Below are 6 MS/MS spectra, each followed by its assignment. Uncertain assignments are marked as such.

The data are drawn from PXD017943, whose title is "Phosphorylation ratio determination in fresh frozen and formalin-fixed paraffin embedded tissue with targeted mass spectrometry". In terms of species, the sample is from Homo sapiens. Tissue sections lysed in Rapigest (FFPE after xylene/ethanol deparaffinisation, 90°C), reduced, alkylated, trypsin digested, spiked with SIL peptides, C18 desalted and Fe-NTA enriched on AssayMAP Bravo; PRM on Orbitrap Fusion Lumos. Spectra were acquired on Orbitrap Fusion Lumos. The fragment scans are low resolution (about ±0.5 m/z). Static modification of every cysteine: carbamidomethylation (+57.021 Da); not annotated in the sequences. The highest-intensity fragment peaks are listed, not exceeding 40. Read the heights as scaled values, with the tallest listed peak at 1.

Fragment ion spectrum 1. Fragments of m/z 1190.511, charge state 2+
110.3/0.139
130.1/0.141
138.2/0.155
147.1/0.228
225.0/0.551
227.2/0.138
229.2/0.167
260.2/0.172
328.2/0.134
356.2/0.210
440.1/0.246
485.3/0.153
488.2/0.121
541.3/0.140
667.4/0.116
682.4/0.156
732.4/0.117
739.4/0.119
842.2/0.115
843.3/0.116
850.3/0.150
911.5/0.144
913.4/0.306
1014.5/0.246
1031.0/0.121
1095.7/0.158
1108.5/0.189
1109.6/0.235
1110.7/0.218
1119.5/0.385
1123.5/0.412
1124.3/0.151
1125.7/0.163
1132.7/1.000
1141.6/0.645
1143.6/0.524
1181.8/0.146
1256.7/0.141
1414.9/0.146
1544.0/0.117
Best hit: HSSQTS(ph)EESAIETGSSSSTFIK - 80%; HSSQT(ph)SEESAIETGSSSSTFIK - 10%
These differ only in where the modification sits.
Protein match: Platelet-derived growth factor receptor alpha (PDGFRA, P16234)
Position in protein: 1040-1061
Neutral mass: 2379.007 Da
Ions assigned (best match): 130.1 (y1-NH3), 147.1 (y1), 225.0 (b2), 260.2 (y2), 440.1 (b4), 541.3 (b5), 682.4 (y6), 739.4 (b7-H3PO4), 911.5 (y17-H2O++), 913.4 (y9), 1014.5 (y10), 1141.6 (parent-H3PO4++), 1143.6 (y11), 1181.8 (parent-H2O++), 1256.7 (y12), 1414.9 (y14)

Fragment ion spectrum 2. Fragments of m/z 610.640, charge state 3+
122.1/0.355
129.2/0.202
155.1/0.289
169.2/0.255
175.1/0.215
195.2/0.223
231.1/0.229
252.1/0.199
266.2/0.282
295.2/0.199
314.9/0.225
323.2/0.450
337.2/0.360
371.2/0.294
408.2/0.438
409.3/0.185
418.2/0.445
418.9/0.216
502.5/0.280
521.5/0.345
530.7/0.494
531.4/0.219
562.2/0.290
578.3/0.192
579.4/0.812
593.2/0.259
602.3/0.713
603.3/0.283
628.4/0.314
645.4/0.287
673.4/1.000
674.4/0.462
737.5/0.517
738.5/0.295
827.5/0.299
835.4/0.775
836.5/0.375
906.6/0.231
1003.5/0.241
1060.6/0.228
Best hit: GHAPPAAAPGPAPLSS(ph)PVR - 85%; GHAPPAAAPGPAPLS(ph)SPVR - 15%
These differ only in where the modification sits.
Protein match: Transmembrane protein 163 (TMEM163, Q8TC26)
Position in protein: 23-41
Neutral mass: 1828.898 Da
Ions assigned (best match): 175.1 (y1), 195.2 (b2), 231.1 (b5++), 266.2 (b3), 337.2 (b8++), 371.2 (y3), 418.2 (y7++), 502.5 (y9++), 530.7 (y10++), 578.3 (parent-H3PO4+++), 579.4 (y11++), 602.3 (b7), 645.4 (a8), 673.4 (b8), 674.4 (b8 13C), 737.5 (y7-H3PO4), 827.5 (b10), 835.4 (y7), 836.5 (y7 13C), 906.6 (y8), 1003.5 (y9), 1060.6 (y10)

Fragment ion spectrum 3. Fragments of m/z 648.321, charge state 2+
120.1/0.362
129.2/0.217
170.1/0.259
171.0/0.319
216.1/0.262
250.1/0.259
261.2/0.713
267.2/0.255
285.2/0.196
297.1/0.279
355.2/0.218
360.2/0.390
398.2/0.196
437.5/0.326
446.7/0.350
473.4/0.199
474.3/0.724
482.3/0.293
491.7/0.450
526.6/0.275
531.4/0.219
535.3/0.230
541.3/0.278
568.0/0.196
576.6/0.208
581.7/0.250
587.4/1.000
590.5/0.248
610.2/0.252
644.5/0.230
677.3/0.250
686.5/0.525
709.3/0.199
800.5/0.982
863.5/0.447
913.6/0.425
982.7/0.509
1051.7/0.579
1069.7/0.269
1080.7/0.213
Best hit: QSS(ph)INLVDLAR - 90%
Protein match: Kinesin-like protein KIF28P (KIF28P, B7ZC32)
Position in protein: 249-259
Neutral mass: 1294.627 Da
Ions assigned: 216.1 (b2), 285.2 (b3-H3PO4), 355.2 (a3), 398.2 (b4-H3PO4), 474.3 (y4), 535.3 (y10-H3PO4++), 610.2 (b5), 686.5 (y6), 800.5 (y7), 913.6 (y8), 982.7 (y9-H3PO4), 1069.7 (y10-H3PO4), 1080.7 (y9)

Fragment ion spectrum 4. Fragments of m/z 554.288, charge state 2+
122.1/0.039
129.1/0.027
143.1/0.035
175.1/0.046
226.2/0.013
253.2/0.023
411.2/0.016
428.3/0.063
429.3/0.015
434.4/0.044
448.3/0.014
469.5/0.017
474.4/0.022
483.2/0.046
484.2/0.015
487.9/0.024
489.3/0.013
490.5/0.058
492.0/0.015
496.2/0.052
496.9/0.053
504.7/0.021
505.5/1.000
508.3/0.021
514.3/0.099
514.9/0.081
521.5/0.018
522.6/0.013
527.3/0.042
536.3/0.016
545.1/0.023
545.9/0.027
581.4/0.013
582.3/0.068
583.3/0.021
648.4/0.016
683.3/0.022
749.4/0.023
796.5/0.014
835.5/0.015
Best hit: GRLAPLASS(ph)R - 60%; GRLAPLAS(ph)SR - 40%
These differ only in where the modification sits.
Protein match: Natural cytotoxicity triggering receptor 3 (NCR3, O14931)
Position in protein: 75-84
Neutral mass: 1106.561 Da
Ions assigned (best match): 175.1 (y1), 483.2 (y4-NH3), 484.2 (y4-NH3 13C), 505.5 (parent-H3PO4++), 514.9 (y5-H3PO4), 683.3 (y7-H3PO4), 749.4 (b8-NH3), 796.5 (y8-H3PO4), 835.5 (b9-H3PO4)

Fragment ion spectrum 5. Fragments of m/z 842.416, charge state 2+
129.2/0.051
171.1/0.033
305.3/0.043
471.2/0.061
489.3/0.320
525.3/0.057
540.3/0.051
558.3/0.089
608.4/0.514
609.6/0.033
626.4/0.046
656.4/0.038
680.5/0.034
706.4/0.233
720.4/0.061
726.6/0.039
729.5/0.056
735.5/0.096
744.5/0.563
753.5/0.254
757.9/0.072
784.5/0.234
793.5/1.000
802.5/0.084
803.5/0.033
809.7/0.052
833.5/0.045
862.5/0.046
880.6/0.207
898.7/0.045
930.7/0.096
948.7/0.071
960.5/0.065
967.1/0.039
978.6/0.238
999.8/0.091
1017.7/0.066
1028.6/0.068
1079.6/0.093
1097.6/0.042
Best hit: VAVVRT(ph)PPKS(ph)PSSAK - 95%
Protein match: Microtubule-associated protein tau (MAPT, P10636)
Position in protein: 543-557
Neutral mass: 1682.817 Da
Ions assigned: 129.2 (y1-H2O), 171.1 (b2), 305.3 (y3), 471.2 (y5-H2O), 489.3 (y5), 525.3 (b5), 558.3 (y6-H3PO4), 608.4 (b6-H3PO4), 609.6 (b6-H3PO4 13C), 656.4 (y6), 706.4 (b6), 720.4 (b14-H3PO4++), 784.5 (y7), 793.5 (parent-H3PO4++), 802.5 (b8-H3PO4), 833.5 (parent-H2O++), 880.6 (y9-H3PO4), 930.7 (b9-H3PO4), 960.5 (y9-H2O), 978.6 (y9), 1028.6 (b9), 1097.6 (b10-H3PO4)

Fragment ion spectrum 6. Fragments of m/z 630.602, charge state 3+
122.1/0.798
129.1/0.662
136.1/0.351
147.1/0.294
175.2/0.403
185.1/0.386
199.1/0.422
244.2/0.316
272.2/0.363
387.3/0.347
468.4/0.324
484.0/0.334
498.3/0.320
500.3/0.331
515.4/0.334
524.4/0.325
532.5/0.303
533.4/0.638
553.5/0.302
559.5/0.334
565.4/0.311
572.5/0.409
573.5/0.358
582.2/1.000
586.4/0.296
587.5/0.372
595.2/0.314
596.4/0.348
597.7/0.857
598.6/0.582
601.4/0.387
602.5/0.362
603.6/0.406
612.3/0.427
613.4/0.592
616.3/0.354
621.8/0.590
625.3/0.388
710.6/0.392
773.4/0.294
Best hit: S(ph)DDSKSSS(ph)PELVTHLK - 50%; S(ph)DDSKSS(ph)SPELVTHLK - 15%; S(ph)DDSKS(ph)SSPELVTHLK - 10%; SDDS(ph)KSSS(ph)PELVTHLK - 10%
These differ only in where the modification sits.
Neutral mass: 1888.784 Da
Ions assigned (best match): 147.1 (y1), 387.3 (b4-H3PO4), 498.3 (y4), 597.7 (y5), 613.4 (b5), 710.6 (y6)